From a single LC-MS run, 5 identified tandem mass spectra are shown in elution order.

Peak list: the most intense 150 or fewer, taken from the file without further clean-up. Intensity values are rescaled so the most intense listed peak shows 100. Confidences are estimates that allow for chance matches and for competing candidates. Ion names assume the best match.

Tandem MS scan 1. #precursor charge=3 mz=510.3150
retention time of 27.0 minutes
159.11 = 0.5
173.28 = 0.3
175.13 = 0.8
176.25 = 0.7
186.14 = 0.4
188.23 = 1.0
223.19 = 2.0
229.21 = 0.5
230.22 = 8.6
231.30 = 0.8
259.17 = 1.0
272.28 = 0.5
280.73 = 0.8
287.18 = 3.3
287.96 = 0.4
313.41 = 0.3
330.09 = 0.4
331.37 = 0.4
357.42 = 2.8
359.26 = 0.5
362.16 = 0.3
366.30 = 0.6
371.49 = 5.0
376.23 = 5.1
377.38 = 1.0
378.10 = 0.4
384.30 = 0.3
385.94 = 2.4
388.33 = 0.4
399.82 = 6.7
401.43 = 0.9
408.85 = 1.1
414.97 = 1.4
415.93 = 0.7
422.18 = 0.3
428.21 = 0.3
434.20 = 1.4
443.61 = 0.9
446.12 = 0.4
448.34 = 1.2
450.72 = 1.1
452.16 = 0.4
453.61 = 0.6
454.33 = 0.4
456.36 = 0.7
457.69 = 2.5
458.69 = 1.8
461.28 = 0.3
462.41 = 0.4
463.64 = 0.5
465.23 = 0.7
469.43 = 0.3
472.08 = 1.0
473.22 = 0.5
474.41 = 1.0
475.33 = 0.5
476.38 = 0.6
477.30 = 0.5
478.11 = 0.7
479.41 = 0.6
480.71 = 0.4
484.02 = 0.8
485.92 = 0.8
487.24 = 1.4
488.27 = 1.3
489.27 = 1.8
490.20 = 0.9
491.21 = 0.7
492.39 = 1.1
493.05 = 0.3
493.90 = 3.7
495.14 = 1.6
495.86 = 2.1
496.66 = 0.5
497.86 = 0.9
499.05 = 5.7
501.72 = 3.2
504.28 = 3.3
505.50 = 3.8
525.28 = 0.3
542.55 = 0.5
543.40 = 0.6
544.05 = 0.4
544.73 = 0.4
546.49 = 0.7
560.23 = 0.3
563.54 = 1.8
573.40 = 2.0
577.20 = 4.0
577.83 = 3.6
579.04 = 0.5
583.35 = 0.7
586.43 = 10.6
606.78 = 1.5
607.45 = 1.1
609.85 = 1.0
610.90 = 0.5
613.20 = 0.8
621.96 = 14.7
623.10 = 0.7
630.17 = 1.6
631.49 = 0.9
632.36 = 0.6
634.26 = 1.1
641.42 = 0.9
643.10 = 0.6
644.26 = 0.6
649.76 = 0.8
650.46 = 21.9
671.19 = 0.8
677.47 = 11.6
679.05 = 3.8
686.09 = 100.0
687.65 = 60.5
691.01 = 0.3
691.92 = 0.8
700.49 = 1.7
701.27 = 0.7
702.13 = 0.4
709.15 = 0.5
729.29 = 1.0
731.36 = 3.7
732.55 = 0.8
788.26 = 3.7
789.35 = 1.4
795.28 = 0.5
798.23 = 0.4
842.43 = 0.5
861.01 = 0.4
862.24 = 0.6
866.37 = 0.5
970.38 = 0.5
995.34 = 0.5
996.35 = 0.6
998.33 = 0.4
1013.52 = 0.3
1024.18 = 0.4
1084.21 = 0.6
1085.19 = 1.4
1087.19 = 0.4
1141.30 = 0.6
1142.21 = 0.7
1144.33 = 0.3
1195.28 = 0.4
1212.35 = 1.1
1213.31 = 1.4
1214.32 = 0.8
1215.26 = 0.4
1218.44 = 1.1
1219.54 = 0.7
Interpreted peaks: y(1) +K(+229.16) 376.23 | y(4) +PEE 731.36 | y(5) +G 788.26 | y(7)++ +PK(+229.16) 621.96 | b(1) +(+229.16)-G 287.18 | b(3)++ +PK(+229.16) 371.49 | b(4)++ +G 399.82 | b(7)++ +PEE 577.20 | y(1) isotope 377.38 | y(4) isotope 732.55 | y(5) isotope 789.35
Matches: {"(+229.16)-GPK(+229.16)GPEEK(+229.16)": "strong, 90%"}
Molecular formula: C60[13C]12H120N13[15N]3O19
Calculated monoisotopic mass: 1527.9229 Da
Protein: Heterogeneous nuclear ribonucleoprotein U (HNRNPU, Q00839)
Order taken from the database: P2-K3, P5-E7

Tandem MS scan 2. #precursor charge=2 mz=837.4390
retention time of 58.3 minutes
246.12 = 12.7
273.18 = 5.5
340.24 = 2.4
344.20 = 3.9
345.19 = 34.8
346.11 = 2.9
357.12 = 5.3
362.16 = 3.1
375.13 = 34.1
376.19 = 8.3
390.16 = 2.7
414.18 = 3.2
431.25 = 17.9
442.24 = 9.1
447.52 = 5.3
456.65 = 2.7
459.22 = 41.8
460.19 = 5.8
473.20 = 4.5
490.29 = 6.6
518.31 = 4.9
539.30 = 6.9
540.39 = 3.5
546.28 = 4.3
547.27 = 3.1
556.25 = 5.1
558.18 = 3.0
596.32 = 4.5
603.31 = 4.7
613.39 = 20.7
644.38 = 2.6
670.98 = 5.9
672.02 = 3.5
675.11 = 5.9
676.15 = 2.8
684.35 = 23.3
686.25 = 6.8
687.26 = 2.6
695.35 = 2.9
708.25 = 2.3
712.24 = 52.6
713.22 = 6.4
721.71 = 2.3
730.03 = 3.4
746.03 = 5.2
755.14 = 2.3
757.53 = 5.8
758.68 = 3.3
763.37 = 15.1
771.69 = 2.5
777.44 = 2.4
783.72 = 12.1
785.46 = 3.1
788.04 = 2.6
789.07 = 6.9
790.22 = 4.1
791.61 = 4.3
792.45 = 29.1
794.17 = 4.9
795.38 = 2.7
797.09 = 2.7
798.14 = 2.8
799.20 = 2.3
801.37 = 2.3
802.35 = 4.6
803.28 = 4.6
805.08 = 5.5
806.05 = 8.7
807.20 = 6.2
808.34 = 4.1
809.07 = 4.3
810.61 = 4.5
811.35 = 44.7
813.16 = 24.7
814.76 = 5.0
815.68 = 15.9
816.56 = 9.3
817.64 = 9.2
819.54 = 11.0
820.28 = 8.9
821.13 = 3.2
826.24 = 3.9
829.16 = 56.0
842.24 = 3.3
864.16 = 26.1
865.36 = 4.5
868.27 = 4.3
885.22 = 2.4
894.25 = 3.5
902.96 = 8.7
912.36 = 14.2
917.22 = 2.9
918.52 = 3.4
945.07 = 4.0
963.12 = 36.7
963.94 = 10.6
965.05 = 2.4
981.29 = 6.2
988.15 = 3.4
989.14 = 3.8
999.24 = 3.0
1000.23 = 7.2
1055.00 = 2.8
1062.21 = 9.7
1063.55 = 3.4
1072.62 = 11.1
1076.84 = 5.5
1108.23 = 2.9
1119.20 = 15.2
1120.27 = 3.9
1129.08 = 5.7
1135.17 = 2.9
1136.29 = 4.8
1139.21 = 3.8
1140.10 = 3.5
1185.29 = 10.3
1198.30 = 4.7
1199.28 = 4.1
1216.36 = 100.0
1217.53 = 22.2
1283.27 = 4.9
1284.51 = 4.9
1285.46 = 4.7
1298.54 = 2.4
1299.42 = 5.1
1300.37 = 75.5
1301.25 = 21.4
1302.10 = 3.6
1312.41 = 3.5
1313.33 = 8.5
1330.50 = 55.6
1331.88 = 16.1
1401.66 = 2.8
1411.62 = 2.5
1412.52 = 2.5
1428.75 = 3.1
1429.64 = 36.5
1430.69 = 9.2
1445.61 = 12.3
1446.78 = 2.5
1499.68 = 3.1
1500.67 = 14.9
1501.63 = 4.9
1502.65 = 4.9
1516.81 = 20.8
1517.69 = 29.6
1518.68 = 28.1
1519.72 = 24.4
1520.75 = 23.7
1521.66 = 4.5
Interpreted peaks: y(2) +YK(+229.16) 539.30 | y(4) +AF 757.53 | b(1) +(+229.16)-C(+57.02) 390.16 | b(3) +GV 546.28 | b(9) 1298.54 | a(1) 362.16 | a(3) 518.31 | y(4) isotope 758.68
Matches: {"(+229.16)-C(+57.02)GVENQAFYK(+229.16)": "strong, 90%"}
Molecular formula: C69[13C]8H118N16[15N]2O21S
Calculated monoisotopic mass: 1672.8649 Da
Protein: FERM domain-containing protein 3 (FRMD3, A2A2Y4)
Order taken from the database: G2-V3, E4-Q6, A7-F8

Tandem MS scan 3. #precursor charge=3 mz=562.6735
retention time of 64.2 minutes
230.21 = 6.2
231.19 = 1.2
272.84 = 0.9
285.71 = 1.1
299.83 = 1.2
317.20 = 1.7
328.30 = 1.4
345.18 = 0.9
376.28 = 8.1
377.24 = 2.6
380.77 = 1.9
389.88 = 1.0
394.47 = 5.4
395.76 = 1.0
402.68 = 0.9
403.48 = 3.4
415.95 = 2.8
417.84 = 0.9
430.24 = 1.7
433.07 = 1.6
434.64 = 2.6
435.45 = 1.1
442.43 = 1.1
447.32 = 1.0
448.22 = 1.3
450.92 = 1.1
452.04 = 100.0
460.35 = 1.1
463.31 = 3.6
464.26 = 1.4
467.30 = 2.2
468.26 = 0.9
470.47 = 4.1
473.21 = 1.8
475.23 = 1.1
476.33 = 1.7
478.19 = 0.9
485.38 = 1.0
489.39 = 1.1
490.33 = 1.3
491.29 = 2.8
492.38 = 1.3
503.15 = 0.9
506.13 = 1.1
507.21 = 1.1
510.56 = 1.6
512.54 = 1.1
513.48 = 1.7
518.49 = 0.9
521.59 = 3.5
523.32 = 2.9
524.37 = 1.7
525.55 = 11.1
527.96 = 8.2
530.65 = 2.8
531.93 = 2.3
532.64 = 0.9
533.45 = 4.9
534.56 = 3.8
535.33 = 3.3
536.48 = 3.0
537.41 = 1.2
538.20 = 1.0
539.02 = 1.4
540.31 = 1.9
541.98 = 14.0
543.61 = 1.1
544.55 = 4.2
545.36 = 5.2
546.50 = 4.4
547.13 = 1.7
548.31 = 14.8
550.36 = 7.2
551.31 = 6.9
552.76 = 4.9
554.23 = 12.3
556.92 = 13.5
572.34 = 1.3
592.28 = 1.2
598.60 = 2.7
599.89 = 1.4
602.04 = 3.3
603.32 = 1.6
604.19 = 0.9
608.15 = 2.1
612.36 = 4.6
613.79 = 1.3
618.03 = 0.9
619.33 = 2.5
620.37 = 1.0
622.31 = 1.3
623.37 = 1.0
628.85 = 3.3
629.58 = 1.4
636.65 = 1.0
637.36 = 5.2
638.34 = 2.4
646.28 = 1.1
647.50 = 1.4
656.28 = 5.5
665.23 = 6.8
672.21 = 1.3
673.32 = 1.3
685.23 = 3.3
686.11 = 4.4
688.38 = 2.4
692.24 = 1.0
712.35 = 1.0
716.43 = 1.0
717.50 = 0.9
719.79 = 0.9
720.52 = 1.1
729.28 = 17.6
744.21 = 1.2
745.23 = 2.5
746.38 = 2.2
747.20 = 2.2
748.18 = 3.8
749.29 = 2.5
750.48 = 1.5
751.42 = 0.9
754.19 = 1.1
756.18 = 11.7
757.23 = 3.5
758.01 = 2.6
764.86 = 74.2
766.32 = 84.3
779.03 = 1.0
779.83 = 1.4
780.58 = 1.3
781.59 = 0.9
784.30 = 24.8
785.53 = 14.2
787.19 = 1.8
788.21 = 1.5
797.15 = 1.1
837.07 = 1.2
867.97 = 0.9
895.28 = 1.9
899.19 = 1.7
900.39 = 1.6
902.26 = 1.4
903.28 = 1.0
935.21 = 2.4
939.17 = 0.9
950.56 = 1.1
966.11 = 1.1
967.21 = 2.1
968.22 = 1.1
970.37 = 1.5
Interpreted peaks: y(1) +K(+229.16) 376.28 | y(2) +S 463.31 | y(3) +S 550.36 | y(4) +S 637.36 | y(5) +F 784.30 | y(7)++ +K(+229.16)D 628.85 | b(4)++ 452.04 | b(5)++ +F 525.55 | b(7)++ +SS 612.36 | precursor-H2O+++ 556.92 | y(1) isotope 377.24 | y(2) isotope 464.26 | y(4) isotope 638.34
Matches: {"(+229.16)-SLK(+229.16)DFSSSK(+229.16)": "very strong, 99%"}
Molecular formula: C67[13C]12H131N14[15N]3O22
Calculated monoisotopic mass: 1684.9968 Da
Protein: Syntaxin-binding protein 1 (STXBP1, P61764)
Order taken from the database: S1-L2, K3-D4

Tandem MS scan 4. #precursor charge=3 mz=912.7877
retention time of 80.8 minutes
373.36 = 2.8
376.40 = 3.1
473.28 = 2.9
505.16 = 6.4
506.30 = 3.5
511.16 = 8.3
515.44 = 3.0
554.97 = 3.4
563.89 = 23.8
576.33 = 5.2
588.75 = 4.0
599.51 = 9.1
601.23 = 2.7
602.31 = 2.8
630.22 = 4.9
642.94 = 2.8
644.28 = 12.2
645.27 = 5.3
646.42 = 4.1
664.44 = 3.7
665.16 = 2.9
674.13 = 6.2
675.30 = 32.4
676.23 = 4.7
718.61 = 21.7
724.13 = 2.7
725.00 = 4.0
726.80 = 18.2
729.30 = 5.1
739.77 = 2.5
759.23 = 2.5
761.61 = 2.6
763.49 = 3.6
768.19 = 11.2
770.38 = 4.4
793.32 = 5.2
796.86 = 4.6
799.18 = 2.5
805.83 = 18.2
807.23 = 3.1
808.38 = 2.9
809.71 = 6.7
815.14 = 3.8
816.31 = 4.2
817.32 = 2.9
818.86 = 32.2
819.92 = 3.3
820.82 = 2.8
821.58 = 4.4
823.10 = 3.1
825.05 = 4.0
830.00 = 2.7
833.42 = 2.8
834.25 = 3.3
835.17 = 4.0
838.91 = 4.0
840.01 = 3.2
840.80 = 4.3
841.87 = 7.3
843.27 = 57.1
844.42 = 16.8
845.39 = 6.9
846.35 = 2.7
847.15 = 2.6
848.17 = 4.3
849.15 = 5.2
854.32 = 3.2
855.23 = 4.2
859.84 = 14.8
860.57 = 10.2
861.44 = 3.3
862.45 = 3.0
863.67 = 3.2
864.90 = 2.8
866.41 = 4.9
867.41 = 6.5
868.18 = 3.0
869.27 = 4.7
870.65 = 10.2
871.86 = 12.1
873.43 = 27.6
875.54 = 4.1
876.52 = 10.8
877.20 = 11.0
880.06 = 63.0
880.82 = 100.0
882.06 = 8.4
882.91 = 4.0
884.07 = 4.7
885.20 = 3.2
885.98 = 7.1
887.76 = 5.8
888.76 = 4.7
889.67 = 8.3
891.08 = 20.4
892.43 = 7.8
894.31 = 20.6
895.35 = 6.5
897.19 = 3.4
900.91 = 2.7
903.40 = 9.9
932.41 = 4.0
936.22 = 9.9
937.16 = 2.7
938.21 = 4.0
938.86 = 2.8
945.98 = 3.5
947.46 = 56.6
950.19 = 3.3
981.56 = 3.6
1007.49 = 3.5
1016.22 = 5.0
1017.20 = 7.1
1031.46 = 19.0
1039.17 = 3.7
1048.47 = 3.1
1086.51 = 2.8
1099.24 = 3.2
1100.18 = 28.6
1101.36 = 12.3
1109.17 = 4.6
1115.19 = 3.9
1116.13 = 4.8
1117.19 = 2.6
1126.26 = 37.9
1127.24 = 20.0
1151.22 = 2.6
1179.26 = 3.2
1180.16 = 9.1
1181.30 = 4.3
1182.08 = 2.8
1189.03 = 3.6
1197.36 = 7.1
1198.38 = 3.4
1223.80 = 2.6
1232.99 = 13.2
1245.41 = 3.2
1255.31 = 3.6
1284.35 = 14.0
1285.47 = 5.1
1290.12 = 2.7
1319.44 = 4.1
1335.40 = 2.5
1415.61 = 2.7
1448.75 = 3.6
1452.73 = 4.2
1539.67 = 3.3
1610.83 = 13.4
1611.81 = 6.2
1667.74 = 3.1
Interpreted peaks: y(5) 630.22 | y(6) +V 729.30 | y(7) +S 816.31 | y(8) +G 873.43 | y(11) +PGV 1126.26 | y(11)++ 563.89 | y(15) 1452.73 | y(15)++ 726.80 | y(17)++ +PS 818.86 | y(19)++ +PC(+57.02) 947.46 | y(21)++ +PA 1031.46 | b(5) 675.30 | b(7) +PA 843.27 | b(9) +PC(+57.02) 1100.18 | b(11) +PS 1284.35 | b(15) 1610.83 | b(15)++ 805.83 | b(24)++ 1232.99 | y(12)++ or b(10)++ 599.51 | b(5) isotope 676.23 | b(7) isotope 844.42 | b(9) isotope 1101.36 | y(11) isotope 1127.24 | b(11) isotope 1285.47 | b(15) isotope 1611.81
Matches: {"(+229.16)-SSGDVPAPC(+57.02)PSPSAAPGVGSVEQTPR": "strong, 90%"}
Molecular formula: C112[13C]4H187N32[15N]O41S
Calculated monoisotopic mass: 2735.3387 Da
Protein: Cyclin-dependent kinase inhibitor 1C (CDKN1C, P49918)
Order taken from the database: S1-V5, P6-A7, P8-C9, P10-S11, P12-A15, P16-V18, E22-T24, P25-R26

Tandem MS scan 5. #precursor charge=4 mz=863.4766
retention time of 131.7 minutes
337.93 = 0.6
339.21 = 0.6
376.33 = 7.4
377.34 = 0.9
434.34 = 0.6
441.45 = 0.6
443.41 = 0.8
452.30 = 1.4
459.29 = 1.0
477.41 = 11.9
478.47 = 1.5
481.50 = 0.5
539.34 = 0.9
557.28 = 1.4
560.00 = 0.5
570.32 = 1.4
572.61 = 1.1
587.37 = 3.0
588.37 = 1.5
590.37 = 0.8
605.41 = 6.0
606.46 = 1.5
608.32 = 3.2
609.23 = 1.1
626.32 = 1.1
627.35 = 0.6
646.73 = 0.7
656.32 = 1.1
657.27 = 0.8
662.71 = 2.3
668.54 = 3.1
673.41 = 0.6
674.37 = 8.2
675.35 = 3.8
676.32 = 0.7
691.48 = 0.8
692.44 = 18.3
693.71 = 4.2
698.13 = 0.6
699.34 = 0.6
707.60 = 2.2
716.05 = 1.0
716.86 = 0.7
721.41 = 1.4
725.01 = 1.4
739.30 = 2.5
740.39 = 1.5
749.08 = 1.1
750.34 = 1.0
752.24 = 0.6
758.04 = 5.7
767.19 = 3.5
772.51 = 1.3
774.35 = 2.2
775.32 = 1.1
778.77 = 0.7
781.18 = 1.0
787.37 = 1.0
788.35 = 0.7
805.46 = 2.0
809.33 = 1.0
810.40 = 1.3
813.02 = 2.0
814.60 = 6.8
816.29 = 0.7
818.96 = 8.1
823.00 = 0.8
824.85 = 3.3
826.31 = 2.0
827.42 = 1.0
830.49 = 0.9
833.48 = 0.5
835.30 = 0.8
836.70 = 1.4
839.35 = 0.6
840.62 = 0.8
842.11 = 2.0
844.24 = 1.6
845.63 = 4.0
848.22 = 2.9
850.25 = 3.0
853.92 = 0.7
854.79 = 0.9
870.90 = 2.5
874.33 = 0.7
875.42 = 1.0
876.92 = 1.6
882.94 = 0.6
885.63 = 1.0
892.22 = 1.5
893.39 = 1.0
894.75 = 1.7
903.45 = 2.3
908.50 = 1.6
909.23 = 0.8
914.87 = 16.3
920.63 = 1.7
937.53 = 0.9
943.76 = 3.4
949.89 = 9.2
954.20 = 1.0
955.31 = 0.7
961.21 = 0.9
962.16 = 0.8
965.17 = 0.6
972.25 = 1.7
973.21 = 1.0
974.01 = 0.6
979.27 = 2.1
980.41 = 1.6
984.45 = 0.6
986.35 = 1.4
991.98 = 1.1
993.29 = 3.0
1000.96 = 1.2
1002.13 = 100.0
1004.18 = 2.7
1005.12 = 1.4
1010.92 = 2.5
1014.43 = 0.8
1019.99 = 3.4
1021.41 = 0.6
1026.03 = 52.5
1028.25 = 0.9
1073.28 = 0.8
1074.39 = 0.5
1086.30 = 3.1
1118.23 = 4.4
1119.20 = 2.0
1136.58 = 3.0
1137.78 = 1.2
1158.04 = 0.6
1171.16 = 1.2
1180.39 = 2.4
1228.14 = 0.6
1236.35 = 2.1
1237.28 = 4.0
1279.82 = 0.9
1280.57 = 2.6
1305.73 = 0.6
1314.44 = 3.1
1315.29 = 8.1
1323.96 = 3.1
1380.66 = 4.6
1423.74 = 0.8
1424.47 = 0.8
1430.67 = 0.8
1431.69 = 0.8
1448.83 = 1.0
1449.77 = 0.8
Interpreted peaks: y(1) +K(+229.16) 376.33 | y(2) +T 477.41 | y(3) +Q 605.41 | y(4) +S 692.44 | y(15)++ 1010.92 | b(5) 774.35 | b(14)++ 1002.13 | b(16)++ +PA 1086.30 | b(17)++ +T 1136.58 | b(18)++ +S 1180.39 | b(21)++ +ISS 1323.96 | y(3)-H2O 587.37 | b(13)-H2O++ 814.60 | y(15)+++ or y(4)-H2O 674.37 | y(1) isotope 377.34 | y(2) isotope 478.47 | y(3)-H2O isotope 588.37 | y(3) isotope 606.46 | b(5) isotope 775.32
Matches: {"(+229.16)-SQESLTENPSETLK(+229.16)PATSISSISQTK(+229.16)": "very strong, 99%"}
Molecular formula: C139[13C]12H255N34[15N]3O53
Calculated monoisotopic mass: 3449.8710 Da
Protein: Neurobeachin (NBEA, Q8NFP9)
Order taken from the database: S1-L5, T6-E11, T12-K14, P15-A16, I19-S21

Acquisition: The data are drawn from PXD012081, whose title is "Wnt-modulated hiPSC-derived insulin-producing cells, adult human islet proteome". The material is from Homo sapiens. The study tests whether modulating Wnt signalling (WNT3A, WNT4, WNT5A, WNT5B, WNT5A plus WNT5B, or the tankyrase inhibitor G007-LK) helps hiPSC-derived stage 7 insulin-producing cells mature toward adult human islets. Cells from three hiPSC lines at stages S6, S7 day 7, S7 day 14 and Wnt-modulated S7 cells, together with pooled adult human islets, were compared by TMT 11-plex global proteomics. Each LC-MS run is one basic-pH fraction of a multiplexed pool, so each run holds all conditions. Sample conditions: run type: fraction series; material: hiPSC-derived pancreatic endocrine cells and adult pancreatic islets (mixed in TMT pool); extract: basic pH reversed-phase peptide fraction. Cleavage enzyme: trypsin. Data were collected with CID fragmentation on Orbitrap Fusion. Fragment masses are of low resolution, good to about 0.5 m/z.